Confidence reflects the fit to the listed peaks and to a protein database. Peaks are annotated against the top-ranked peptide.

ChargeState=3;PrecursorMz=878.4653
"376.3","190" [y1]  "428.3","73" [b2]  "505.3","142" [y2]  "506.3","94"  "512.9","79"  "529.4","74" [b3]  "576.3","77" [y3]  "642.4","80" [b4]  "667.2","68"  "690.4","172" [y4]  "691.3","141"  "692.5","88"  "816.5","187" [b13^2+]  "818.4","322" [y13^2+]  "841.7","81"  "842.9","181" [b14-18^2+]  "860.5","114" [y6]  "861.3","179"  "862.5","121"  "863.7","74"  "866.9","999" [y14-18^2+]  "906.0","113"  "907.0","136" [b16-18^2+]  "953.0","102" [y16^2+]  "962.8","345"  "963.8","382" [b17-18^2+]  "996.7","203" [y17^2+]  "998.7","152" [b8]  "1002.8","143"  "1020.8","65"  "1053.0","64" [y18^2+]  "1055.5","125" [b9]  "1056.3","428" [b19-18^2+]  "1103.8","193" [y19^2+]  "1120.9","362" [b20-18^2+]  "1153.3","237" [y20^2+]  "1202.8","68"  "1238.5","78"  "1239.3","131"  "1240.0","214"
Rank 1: [TMT6plex]-VVTISGPDGYIYDAAGLNAEK[TMT6plex] plus a sodium ion in place of a proton (+21.982 Da), site not determined (fairly confident)
Protein: Glutamate dehydrogenase (PAPYR_7442, A0ABQ8UCY7); Position in protein: 256-276; Observed mass: 2632.374 Da

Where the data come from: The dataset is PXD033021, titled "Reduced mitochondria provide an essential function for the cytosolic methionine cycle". Source organism: Paratrimastix pyriformis. Experimental condition: material: cells; tmt channels: differential centrifugation subcellular fractions (LOPIT). Proteins were proteolysed with trypsin. For these measurements the instrument was Orbitrap Fusion and fragmentation was done by CID. Expect fragment mass errors of up to 0.5 m/z.